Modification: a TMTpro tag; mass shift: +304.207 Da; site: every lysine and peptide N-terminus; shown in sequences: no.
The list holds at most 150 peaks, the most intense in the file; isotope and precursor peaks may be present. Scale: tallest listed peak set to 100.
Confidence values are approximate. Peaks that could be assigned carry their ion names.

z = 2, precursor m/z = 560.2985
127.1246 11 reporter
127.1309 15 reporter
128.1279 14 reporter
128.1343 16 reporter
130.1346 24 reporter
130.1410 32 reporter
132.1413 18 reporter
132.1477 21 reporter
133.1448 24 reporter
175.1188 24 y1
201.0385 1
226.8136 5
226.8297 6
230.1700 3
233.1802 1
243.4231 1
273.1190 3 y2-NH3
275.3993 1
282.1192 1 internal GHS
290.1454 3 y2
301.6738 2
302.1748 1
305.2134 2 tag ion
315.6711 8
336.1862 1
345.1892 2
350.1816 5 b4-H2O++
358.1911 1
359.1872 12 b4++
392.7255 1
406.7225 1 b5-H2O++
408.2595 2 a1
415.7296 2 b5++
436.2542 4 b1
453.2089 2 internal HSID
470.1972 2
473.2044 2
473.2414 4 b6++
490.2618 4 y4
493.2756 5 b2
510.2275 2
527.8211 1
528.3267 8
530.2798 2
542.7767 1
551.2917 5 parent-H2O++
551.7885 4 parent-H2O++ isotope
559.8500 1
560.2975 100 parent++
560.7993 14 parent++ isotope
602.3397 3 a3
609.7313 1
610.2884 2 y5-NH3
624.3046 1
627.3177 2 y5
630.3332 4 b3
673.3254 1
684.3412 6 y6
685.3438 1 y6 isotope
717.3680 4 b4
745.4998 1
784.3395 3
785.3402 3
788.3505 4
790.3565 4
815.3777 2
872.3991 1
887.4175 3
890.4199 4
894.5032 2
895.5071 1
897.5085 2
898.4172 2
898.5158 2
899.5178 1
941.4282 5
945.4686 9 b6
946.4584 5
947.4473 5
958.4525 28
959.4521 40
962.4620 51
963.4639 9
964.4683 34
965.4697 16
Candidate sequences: {"MGHSIDR": "confident, 98%"}
Mods: only the fixed ones
Formula: C40[13C]7H79N13[15N]2O14S
Calculated monoisotopic mass: 1118.5827 Da
Explained intensity: 58%
Bond coverage: 6 of 6
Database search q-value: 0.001
Source protein: Large ribosomal subunit protein bL9 (rplI, Q6MRP1)
Protein positions: 105-111
Order not fixed by the main ion series: none

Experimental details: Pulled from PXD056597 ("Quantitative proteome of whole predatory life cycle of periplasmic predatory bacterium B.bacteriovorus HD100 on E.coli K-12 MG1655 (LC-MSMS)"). Species of origin: Bdellovibrio bacteriovorus HD100. Sample conditions: strain: HD100 and K-12 MG1655; material: cell pellet; genotype: wild type; medium: Ca/HEPES buffer. Digestion enzyme: trypsin. Run on Orbitrap Fusion Lumos.